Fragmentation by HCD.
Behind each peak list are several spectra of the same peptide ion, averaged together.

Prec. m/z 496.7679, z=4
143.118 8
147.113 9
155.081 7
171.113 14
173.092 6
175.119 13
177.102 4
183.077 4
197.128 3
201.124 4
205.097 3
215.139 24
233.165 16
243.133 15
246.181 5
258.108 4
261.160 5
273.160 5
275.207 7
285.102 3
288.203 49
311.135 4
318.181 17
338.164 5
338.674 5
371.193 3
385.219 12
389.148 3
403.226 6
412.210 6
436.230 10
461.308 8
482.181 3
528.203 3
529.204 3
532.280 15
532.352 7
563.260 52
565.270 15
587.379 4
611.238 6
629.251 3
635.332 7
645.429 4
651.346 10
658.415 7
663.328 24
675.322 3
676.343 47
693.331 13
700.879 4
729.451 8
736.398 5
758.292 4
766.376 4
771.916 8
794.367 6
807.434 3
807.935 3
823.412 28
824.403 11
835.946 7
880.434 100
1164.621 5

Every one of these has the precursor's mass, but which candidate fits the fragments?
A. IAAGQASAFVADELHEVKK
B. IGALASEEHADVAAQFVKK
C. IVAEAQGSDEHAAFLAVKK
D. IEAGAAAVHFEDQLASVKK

It is D, IEAGAAAVHFEDQLASVKK. Series b and y, matched ions: 2 for A, 4 for B, 2 for C and 13 for D.

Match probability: 99%
Peak identities: y1 147.113 | a2 215.139 | b2 243.133 | y2 275.207 | b4 371.193 | y17(4+) 436.230 | y4 461.308 | y6 645.429 | y11(2+) 651.346 | y12(2+) 700.879 | y13(2+) 736.398 | y14(2+) 771.916 | y15(2+) 807.434 | y15(2+) isotope 807.935 | y16(2+) 835.946 | y10 1164.621